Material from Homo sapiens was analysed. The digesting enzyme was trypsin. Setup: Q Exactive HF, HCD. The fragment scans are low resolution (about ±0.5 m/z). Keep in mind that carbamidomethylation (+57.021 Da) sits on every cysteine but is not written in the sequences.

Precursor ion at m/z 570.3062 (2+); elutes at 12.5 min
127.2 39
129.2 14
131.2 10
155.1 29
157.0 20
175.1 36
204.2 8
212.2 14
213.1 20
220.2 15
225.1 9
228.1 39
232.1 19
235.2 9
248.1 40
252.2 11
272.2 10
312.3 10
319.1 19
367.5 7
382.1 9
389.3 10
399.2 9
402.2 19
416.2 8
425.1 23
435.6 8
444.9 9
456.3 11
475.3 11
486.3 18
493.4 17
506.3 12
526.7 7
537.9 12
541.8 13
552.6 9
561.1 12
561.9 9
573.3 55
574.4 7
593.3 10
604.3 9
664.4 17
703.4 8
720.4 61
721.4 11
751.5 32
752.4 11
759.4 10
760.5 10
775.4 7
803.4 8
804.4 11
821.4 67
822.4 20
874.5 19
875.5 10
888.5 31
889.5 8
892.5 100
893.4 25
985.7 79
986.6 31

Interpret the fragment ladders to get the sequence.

The precursor ion (m/z 570.3062, charge 2+) has a neutral mass of 1138.598 Da.

From the C-terminus, the y series, with water plus one proton (19.018) as its origin:
y1 175.1: +156.1 = R
y2 272.2: +97.1 = P
y4 456.3: +184.1 = a gap that may be A + L/I, or P + S (this step gives no order)
y5 593.3: +137.0 = H
y6 664.4: +71.1 = A
y7 751.5: +87.1 = S
y8 888.5: +137.0 = H
y9 985.7: +97.2 = P
Final y -> MH+: 153.9 = a gap that may be G + P (this step gives no order)

b ladder (N-terminus first), start = proton (1.007):
b2 155.1: +154.1 = a gap that may be G + P (this step gives no order)
b3 252.2: +97.1 = P
b4 389.3: +137.1 = H

Partial sequence: (154.1 Da)PHSAH(184.1 Da)PR.

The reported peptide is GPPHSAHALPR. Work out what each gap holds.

The gap of 154.1 is GP, calculated 154.074.
The gap of 184.1 is AL, calculated 184.121.
Calculated mass 1138.600 Da; observed 1138.598 Da.

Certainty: secure
Fragment assignments: {"175.1": "y1", "272.2": "y2", "456.3": "y4", "593.3": "y5", "664.4": "y6", "751.5": "y7", "888.5": "y8", "444.9": "y8^2+", "985.7": "y9", "493.4": "y9^2+", "541.8": "y10^2+", "155.1": "b2", "252.2": "b3", "389.3": "b4", "157.0": "y1-H2O", "435.6": "y8-H2O^2+", "127.2": "a2", "752.4": "y7 isotope", "889.5": "y8 isotope", "986.6": "y9 isotope"}